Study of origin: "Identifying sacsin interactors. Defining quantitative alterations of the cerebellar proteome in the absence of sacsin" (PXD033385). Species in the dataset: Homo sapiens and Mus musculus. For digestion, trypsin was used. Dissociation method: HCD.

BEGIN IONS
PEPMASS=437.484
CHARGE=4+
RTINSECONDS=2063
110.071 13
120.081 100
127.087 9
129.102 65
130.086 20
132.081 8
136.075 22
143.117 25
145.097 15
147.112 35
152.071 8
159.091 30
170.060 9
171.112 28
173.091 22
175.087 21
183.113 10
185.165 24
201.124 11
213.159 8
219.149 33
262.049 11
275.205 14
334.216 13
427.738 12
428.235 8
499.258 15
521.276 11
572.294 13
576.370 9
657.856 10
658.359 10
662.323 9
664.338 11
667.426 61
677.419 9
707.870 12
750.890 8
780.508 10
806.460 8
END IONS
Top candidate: VFWGNHSLETSTIKK
Est. probability: 0.99
PTMs: none | Calculated monoisotopic mass: 1745.9101 Da | Backbone bonds with an ion: 7 of 14 | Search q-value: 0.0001 | Protein: RasGAP-activating-like protein 1 (Rasal1, Q9Z268) | Taxon: Mus musculus | Neutral mass: 1745.907 Da | Order not fixed by the main ion series: V1-F2, G4-L8, S11-I13
Marked peaks:
110.07	imm H
120.08	imm F
129.10	y1-H2O
130.09	y1-NH3
147.11	y1
159.09	imm W
219.15	a2
275.21	y2
576.37	y5
657.86	y12++
658.36	y12++ M+1
677.42	y6
750.89	y13++
806.46	y7